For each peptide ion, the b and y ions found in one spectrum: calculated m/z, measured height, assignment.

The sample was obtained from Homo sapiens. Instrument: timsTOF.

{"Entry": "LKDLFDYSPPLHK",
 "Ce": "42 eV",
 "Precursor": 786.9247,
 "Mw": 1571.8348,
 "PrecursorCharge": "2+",
 "m_z": [284.172, 357.213, 494.309, 591.361, 617.366, 678.393, 732.393, 841.457, 895.456, 956.484, 1079.541, 1103.552, 1216.636, 1331.663, 1426.737],
 "I": [40, 44, 47, 100, 43, 66, 7, 35, 17, 56, 17, 52, 60, 36, 19],
 "label": ["y2", "b3", "y4", "y5", "b5", "y6", "b6", "y7", "b7", "y8", "b9", "y9", "y10", "y11", "b12"]}

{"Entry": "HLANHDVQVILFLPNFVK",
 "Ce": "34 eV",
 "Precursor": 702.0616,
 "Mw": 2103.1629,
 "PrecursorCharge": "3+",
 "m_z": [251.150, 344.662, 436.230, 458.225, 507.759, 564.301, 573.289, 604.345, 620.844, 688.316, 717.429, 750.920, 787.385, 864.498, 915.443, 977.582, 1014.512, 1090.666, 1189.734],
 "I": [30, 92, 37, 94, 34, 100, 6, 58, 23, 23, 45, 39, 18, 16, 60, 23, 44, 40, 10],
 "label": ["b2", "b6++", "b4", "b8++", "b9++", "b10++", "b5", "y5", "b11++", "b6", "y6", "b13++", "b7", "y7", "b8", "y8", "b9", "y9", "y10"]}

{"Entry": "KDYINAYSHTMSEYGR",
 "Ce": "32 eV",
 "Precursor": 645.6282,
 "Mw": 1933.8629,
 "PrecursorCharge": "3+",
 "m_z": [244.129, 395.204, 407.193, 520.277, 534.232, 546.759, 597.283, 611.278, 651.283, 662.803, 705.357, 708.304, 742.319, 764.846, 843.367, 846.378, 868.420, 903.891, 955.452, 980.425, 1067.458, 1230.521, 1301.558, 1415.601],
 "I": [56, 47, 34, 24, 84, 58, 82, 50, 72, 56, 42, 100, 86, 37, 38, 72, 56, 58, 97, 49, 49, 51, 67, 27],
 "label": ["b2", "y3", "b3", "b4", "y9++", "b9++", "b10++", "y5", "y11++", "b11++", "b6", "y12++", "y6", "y13++", "y7", "y14++", "b7", "y15++", "b8", "y8", "y9", "y10", "y11", "y12"]}

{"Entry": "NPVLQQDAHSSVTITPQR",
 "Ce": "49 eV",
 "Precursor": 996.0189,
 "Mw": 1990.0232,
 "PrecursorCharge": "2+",
 "m_z": [311.171, 400.230, 424.255, 501.278, 552.314, 614.362, 680.373, 715.410, 795.400, 814.478, 866.437, 901.510, 988.542, 1003.496, 1125.601, 1196.638, 1439.724, 1567.782],
 "I": [40, 14, 43, 85, 68, 55, 100, 38, 19, 33, 38, 27, 82, 35, 69, 49, 29, 47],
 "label": ["b3", "y3", "b4", "y4", "b5", "y5", "b6", "y6", "b7", "y7", "b8", "y8", "y9", "b9", "y10", "y11", "y13", "y14"]}

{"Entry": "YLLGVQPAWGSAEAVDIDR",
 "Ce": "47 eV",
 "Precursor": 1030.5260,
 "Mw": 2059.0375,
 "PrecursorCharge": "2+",
 "m_z": [277.155, 390.239, 447.260, 518.257, 546.329, 617.325, 674.387, 688.362, 1028.556, 1032.496, 1218.575, 1386.665, 1514.723, 1657.822],
 "I": [80, 33, 29, 14, 41, 100, 12, 48, 31, 69, 41, 30, 42, 42],
 "label": ["b2", "b3", "b4", "y4", "b5", "y5", "b6", "y6", "b9", "y10", "y11", "y13", "y14", "b16"]}

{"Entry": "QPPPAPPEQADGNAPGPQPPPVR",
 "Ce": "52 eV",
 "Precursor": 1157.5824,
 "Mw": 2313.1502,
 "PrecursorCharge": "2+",
 "m_z": [790.457, 814.409, 944.531, 1013.505, 1186.633, 1372.697],
 "I": [88, 42, 65, 100, 23, 23],
 "label": ["y7", "b8", "y9", "b10", "y12", "y14"]}

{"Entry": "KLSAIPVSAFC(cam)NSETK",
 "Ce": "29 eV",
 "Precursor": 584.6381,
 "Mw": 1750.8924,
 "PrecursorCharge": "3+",
 "m_z": [400.255, 443.192, 464.235, 513.340, 522.227, 571.761, 578.278, 620.287, 709.461, 738.309, 796.493, 867.530, 885.377, 956.414, 1043.446],
 "I": [51, 33, 31, 100, 28, 34, 37, 6, 32, 28, 22, 44, 27, 16, 19],
 "label": ["b4", "y7++", "y4", "b5", "y9++", "y10++", "y5", "y11++", "b7", "y6", "b8", "b9", "y7", "y8", "y9"]}

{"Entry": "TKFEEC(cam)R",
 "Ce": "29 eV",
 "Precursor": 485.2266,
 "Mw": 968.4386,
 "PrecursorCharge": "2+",
 "m_z": [335.150, 377.218, 464.192, 506.261, 593.235, 740.303, 868.398],
 "I": [19, 13, 11, 10, 18, 100, 9],
 "label": ["y2", "b3", "y3", "b4", "y4", "y5", "y6"]}